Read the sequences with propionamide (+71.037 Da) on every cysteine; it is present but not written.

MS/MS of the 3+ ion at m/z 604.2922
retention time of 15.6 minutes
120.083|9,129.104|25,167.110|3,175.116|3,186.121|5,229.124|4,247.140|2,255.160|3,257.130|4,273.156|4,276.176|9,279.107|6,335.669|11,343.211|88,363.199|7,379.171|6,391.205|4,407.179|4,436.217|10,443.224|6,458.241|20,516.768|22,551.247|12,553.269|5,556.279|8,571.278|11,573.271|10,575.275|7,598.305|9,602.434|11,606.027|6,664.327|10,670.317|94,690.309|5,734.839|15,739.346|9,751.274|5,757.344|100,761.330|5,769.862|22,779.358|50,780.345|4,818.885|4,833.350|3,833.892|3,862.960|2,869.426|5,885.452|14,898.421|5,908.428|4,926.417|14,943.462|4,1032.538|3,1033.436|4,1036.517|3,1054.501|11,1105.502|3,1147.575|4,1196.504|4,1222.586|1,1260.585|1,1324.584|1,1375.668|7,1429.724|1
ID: SGKYDLDFKSPDDPAR
Reliability: secure, 99%
Modified residues: none | Elemental formula: C79H119N21O28 | Calculated mass: 1809.8533 Da | Precursor error: +0.8 ppm | Intensity explained: 76% | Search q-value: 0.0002 | Measured neutral mass: 1809.855 Da | Order taken from the database: S1-G2, P14-A15
Assigned peaks:
immonium F: 120.083
y1: 175.116
b3: 273.156
y3: 343.211
y7^2: 379.171
b4: 436.217
y8^2: 443.224
y4: 458.241
y9^2: 516.768
b5: 551.247
y14^3: 556.279
b10^2: 571.278
y5: 573.271
b6: 664.327
y6: 670.317
b13^2: 734.839
y7-H2O: 739.346
y7: 757.344
y13^2: 769.862
b7: 779.358
b15^2: 818.885
y14^2: 833.892
y8: 885.452
b8-H2O: 908.428
b8: 926.417
b9-H2O: 1036.517
b9: 1054.501
y12: 1375.668

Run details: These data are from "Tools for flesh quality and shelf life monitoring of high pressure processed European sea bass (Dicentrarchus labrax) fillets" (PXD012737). This one is from Dicentrarchus labrax. Digestion of the proteins employed trypsin. Source instrument: TripleTOF 5600.